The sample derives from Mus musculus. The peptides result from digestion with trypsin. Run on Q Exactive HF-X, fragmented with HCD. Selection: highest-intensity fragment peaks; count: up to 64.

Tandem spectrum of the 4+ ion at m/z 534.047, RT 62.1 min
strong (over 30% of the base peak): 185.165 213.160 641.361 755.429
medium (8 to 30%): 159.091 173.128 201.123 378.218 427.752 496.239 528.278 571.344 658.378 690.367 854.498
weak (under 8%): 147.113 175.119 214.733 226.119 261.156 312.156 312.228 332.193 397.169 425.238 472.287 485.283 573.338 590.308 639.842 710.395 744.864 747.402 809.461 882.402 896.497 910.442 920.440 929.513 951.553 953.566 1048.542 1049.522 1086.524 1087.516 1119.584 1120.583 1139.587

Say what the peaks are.
147.11,y1
261.16,y2
332.19,y3
747.40,y7
590.31,y10^2
639.84,y11^2
690.37,y12^2
528.28,b4
641.36,b5

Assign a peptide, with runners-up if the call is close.
RLEELITVFREEASKANK, probability 99%
Probable co-eluting peptide: LVVPSPDVLK, charge 2, m/z 533.83; its peaks: b2 213.16, b3 312.23, y5 571.34, y6 658.38, y7 755.43, y8 854.50, y9 953.57